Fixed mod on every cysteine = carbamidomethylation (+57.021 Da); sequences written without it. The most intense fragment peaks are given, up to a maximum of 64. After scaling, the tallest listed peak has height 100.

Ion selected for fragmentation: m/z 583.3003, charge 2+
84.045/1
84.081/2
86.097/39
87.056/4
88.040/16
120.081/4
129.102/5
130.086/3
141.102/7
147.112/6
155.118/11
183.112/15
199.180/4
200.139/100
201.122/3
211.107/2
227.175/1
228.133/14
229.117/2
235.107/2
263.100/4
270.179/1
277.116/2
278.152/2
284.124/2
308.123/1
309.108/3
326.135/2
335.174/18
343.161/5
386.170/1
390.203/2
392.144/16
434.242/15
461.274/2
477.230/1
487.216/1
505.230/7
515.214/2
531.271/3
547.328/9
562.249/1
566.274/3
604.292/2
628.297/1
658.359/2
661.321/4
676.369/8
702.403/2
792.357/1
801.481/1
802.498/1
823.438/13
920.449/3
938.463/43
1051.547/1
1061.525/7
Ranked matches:
1) NIDFEIVGMK (firm, 99%)
PTMs: none
Formula: C52H84N12O16S
Calculated monoisotopic mass: 1164.5849 Da
Precursor mass error: +1.0 ppm
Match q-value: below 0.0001
Protein match: Ribonuclease R (rnr, A0ABM5M0Y5)
Protein's organism: Bacillus atrophaeus
Neutral mass: 1164.586 Da
Annotation: 84.045 (Imm-E-H2O) | 84.081 (Imm-K-NH3) | 86.097 (Imm-L/I) | 87.056 (a1) | 88.040 (Imm-D) | 120.081 (Imm-F) | 129.102 (y1-H2O) | 130.086 (y1-NH3) | 147.112 (y1) | 200.139 (a2) | 201.122 (internal-ID-CO) | 211.107 (b2-NH3) | 228.133 (b2) | 229.117 (internal-ID) | 235.107 (internal-DF-CO) | 263.100 (internal-DF) | 270.179 (internal-IVG) | 277.116 (internal-FE) | 278.152 (y2) | 326.135 (b3-NH3) | 335.174 (y3) | 343.161 (b3) | 390.203 (internal-FEI) | 392.144 (internal-DFE) | 434.242 (y4) | 505.230 (internal-IDFE) | 547.328 (y5) | 658.359 (y6-H2O) | 676.369 (y6) | 823.438 (y7) | 920.449 (y8-H2O) | 938.463 (y8) | 1051.547 (y9)

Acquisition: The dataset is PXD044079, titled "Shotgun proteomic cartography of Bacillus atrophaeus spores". Sample source (organism): Bacillus atrophaeus ATCC 9372. Sample conditions: strain: ATCC 9372; material: spores; extract: SDS-PAGE single band, trypsin digest. Digestion: trypsin. Acquisition was done on Q Exactive HF.